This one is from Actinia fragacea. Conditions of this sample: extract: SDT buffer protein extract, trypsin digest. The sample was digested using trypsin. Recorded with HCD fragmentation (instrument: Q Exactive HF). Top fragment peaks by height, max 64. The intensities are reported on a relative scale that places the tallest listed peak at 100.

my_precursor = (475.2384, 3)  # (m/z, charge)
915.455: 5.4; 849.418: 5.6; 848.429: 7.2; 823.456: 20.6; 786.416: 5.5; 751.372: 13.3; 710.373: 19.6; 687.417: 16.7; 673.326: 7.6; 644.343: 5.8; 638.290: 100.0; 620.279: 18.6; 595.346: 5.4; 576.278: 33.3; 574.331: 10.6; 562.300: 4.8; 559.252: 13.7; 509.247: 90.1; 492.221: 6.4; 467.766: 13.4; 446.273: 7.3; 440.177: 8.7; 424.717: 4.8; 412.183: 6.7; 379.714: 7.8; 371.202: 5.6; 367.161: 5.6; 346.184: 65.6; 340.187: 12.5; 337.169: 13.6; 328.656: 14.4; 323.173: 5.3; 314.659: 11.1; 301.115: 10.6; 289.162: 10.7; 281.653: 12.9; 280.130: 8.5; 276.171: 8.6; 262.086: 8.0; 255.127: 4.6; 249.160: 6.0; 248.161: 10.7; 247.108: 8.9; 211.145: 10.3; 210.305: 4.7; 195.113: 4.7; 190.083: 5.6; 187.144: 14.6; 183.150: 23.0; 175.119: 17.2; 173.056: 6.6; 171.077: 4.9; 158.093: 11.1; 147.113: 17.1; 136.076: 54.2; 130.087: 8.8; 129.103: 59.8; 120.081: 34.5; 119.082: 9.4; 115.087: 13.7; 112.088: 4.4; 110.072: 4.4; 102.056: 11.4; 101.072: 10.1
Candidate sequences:
1. FKDGQPLEYGGGR [almost certain, 98%]
Mods: none
Calculated monoisotopic mass: 1422.6892 Da
Precursor mass error: +2.9 ppm
Explained intensity: 64%
Protein match: Protein disulfide-isomerase (LOC116295368, A0A6P8I2E5)
Position in protein: 105-117
Stretches of unproven order: F1-K2, D3-Q5
Fragment annotation: imm(Q) = 101.072; imm(E) = 102.056; imm(R-NH3) = 112.088; imm(F) = 120.081; imm(Y) = 136.076; y1-NH3 = 158.093; int. DG = 173.056; y1 = 175.119; int. PL-CO = 183.150; int. PL = 211.145; y5 2+ = 255.127; b2 = 276.171; b5-NH3 2+ = 280.130; y3 = 289.162; int. DGQ = 301.115; b6-NH3 2+ = 328.656; b6 2+ = 337.169; int. PLE = 340.187; y4 = 346.184; y8 2+ = 424.717; y5-NH3 = 492.221; y5 = 509.247; b5-NH3 = 559.252; b5 = 576.278; y6-H2O = 620.279; y6 = 638.290; b6 = 673.326; y7 = 751.372; b7 = 786.416; y8 = 848.429; b8 = 915.455